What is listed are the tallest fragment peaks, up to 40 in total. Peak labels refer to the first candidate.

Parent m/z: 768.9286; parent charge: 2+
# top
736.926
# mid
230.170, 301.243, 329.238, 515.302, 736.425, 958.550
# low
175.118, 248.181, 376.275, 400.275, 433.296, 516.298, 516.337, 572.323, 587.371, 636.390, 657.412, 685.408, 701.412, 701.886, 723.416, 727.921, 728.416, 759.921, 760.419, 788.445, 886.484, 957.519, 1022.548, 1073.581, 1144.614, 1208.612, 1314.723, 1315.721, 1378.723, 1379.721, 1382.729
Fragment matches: 736.926 (parent-CH4SO++), 515.302 (b3), 230.170 (cleaved tag), 329.238 (b1), 958.550 (y8-CH4SO), 301.243 (a1), 1022.548 (y8), 433.296 (y2), 760.419 (parent-NH3++), 400.275 (b2), 1144.614 (y10-CH4SO), 759.921 (parent-H2O++), 376.275 (y1), 685.408 (b5), 701.412 (y5-CH4SO), 788.445 (y6-CH4SO), 1208.612 (y10), 957.519 (b8), 572.323 (b4), 657.412 (a5), 587.371 (y4-CH4SO), 1073.581 (y9-CH4SO), 886.484 (b7), 516.337 (y3-CH4SO)
Assignment: (+229.16)-VADGLSNAM(+15.99)GK(+229.16)
Est. probability: 99%
Modifications: a TMT 6/10/11-plex tag on the N-terminus, oxidation on M9 and a TMT 6/10/11-plex tag on K11 | Formula: C59[13C]8H115N15[15N]2O21S | Explained intensity: 85% | Bond coverage: 9 of 10 | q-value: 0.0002 | Protein match: Transcriptional regulator (DQK91_02595, A0A6P1ZN94) | Precursor neutral mass: 1535.843 Da | Order not shown by the fragments: S6-N7

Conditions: The sample derives from Oceanidesulfovibrio marinus. Recorded for this sample: run type: fraction series; strain: CS1; material: cells. Proteins were cut into peptides with trypsin. MS2 spectra: HCD, acquired on Q Exactive Plus.